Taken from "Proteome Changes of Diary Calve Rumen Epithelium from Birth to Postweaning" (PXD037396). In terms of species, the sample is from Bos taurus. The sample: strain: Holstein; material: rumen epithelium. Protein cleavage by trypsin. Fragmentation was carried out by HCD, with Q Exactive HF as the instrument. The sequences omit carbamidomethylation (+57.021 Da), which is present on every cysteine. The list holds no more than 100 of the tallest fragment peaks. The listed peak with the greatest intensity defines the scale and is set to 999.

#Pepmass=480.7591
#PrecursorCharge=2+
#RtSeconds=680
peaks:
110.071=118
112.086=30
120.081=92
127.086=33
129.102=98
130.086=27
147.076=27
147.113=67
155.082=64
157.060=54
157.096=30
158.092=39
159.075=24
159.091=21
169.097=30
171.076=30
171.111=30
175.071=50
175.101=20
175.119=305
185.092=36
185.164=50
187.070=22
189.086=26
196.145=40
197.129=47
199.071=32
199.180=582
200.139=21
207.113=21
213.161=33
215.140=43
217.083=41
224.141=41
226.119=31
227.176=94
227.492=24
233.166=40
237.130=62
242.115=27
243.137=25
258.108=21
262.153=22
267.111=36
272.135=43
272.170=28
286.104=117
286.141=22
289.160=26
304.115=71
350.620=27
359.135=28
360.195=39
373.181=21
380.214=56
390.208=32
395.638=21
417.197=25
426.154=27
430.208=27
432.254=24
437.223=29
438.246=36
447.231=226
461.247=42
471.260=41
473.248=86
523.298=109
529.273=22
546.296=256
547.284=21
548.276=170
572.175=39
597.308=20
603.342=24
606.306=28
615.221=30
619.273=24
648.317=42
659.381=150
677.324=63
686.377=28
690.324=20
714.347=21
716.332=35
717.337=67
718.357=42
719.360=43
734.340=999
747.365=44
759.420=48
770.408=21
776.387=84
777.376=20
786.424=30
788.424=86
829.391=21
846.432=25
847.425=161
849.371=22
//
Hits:
1. IIGESATNR (confidence 0.99)
Mods: none
Calculated monoisotopic mass: 959.5036 Da
Mass error: +0.0 ppm
Matched intensity: 43%
Backbone bonds with an ion: 8 of 8
Taxon: Bos taurus
Order not fixed by the main ion series: none
Assigned peaks:
y7: 734.340
a2: 199.180
y1: 175.119
y5: 548.276
y8: 847.425
b2: 227.176
y6: 677.324
y2-NH3: 272.135
y4: 461.247
int(ES): 217.083
y1-NH3: 158.092
y7-H2O: 716.332
int(ES-H2O): 199.071
y3: 390.208
R-NH3 immonium: 112.086
int(IG): 171.111
int(ES-CO): 189.086
y2: 289.160
int(SA): 159.075
int(GE): 187.070
y3-NH3: 373.181
Probably co-isolated: SSELVSANR (2+, m/z 481.75): b2 175.071, b3 304.115, y3 360.195, b4 417.197, y4 447.231, y5 546.296, y6 659.381, y7 788.424